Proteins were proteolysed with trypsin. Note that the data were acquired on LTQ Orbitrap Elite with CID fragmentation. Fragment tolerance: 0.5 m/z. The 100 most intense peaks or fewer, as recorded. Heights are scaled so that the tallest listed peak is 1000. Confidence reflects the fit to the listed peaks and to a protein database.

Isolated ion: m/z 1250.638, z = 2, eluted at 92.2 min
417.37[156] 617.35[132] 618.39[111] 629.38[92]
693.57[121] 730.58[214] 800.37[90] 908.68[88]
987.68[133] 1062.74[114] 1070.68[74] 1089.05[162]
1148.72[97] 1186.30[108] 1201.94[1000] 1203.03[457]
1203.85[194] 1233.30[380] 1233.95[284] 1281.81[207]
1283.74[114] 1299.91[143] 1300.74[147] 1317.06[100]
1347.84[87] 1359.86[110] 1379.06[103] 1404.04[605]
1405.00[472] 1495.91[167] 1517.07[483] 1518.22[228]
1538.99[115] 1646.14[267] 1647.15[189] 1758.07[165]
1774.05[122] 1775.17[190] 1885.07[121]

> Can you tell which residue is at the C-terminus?
That is arginine (R).

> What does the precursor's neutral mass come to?
2499.261 Da; that is (m/z − 1.00728) times 2.

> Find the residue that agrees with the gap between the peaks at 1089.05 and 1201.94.
The distance between the peaks is 112.89, which fits the residue mass of leucine or isoleucine (L/I), 113.08.

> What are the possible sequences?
{"ENKNLQQEISDLTEQIAEGGKR": "99%"}

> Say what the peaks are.
417.37 → y_4
617.35 → y_6
693.57 → y_13-H2O++
730.58 → y_7
987.68 → y_9
1070.68 → y_10-H2O
1089.05 → y_10
1186.30 → y_21++
1201.94 → y_11
1203.03 → y_11 isotope
1281.81 → b_11-H2O
1299.91 → b_11
1317.06 → y_12
1404.04 → y_13
1405.00 → y_13 isotope
1495.91 → b_13-H2O
1517.07 → y_14
1518.22 → y_14 isotope
1646.14 → y_15
1647.15 → y_15 isotope
1774.05 → y_16
1885.07 → y_17-NH3

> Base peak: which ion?
The annotation at m/z 1201.94 is y_11, which stands for the last 11 residues (LTEQIAEGGKR), charge 1+.

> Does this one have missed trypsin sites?
The peptide has 2, after K3 and K21.

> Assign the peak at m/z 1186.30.
m/z: 1186.30 | Ion: y_21++ | Description: the last 21 residues (NKNLQQEISDLTEQIAEGGKR), charge 2+